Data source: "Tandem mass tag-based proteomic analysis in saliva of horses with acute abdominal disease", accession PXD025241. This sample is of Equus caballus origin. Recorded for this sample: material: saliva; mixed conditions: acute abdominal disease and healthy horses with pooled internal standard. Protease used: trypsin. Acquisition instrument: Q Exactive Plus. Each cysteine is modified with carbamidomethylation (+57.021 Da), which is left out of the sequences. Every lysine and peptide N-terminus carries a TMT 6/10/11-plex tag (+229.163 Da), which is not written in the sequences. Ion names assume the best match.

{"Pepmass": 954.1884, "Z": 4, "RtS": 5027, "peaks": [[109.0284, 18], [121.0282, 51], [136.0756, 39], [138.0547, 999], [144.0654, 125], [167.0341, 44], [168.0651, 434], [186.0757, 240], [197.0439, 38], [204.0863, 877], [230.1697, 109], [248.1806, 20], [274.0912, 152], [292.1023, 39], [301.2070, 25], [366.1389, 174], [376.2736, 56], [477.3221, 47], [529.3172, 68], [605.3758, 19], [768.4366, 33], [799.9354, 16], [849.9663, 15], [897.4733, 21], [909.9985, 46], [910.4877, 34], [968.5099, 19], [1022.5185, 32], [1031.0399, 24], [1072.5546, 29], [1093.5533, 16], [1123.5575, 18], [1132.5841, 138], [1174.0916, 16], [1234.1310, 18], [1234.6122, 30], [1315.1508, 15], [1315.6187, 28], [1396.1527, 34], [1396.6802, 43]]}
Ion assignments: 136.08 imm. Y | 138.05 HexNAc fragment oxonium | 144.07 HexNAc fragment oxonium | 168.07 HexNAc-2H2O oxonium | 186.08 HexNAc-H2O oxonium | 204.09 HexNAc oxonium | 230.17 whole tag | 274.09 NeuAc-H2O oxonium | 292.10 NeuAc oxonium | 301.21 b1+ | 366.14 HexHexNAc oxonium | 376.27 y1+ | 477.32 y2+ | 529.32 b3+ | 605.38 y3+ | 768.44 y4+ | 897.47 y5+ | 968.51 y6+ | 1031.04 Y0++ | 1093.55 b8+ | 1132.58 Y1++ | 1234.13 Y2++ | 1315.15 Y3++
Possible peptides:
#1 ALDN[+1751.6242]SSLYAEYQTK via the M+1 peak [0.90]
Elemental formula: C153[13C]8H256N24[15N]2O78 | Calculated monoisotopic mass: 3811.7074 Da | Matched intensity: 88% | Cleavages seen: 8 of 13 | Observed mass: 3812.724 Da (M+1 peak) | Order taken from the database: L2-D3, N4-Y8